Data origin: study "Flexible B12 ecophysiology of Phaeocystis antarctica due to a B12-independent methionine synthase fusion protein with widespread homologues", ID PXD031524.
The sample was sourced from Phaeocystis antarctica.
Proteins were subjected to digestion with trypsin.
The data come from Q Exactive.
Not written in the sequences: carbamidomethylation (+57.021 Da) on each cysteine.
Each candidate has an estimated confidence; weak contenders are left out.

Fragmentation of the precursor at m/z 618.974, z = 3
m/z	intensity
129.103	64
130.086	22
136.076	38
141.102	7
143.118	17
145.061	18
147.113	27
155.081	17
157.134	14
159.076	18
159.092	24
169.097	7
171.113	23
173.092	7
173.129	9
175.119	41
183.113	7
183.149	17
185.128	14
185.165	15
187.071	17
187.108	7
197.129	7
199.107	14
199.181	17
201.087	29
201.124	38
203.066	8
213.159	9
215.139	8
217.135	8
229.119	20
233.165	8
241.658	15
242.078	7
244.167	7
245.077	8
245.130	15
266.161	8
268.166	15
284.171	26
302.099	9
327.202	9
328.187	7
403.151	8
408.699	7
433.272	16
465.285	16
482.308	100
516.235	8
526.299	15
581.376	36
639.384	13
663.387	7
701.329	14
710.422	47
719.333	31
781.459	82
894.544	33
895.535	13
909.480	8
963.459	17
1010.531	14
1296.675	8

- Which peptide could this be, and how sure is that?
  GSDGELSDEAIAAILEHK (firm)

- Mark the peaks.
  129.10 = y1-H2O, 130.09 = y1-NH3, 145.06 = b2, 147.11 = y1, 242.08 = b3-H2O, 266.16 = y2-H2O, 284.17 = y2, 302.10 = internal-DGE, 327.20 = internal-AIAA, 526.30 = y4, 639.38 = y5, 710.42 = y6, 781.46 = y7, 894.54 = y8, 1296.68 = y12

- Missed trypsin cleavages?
  None present.

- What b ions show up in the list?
  b2.

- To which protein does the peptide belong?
  Homoserine dehydrogenase (PANT1444_LOCUS19013, A0A7S0NDU2), residues 71 to 88.

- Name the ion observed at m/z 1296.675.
  Ion: y12. m/z: 1296.675. Corresponds to the last 12 residues (SDEAIAAILEHK), charge 1+.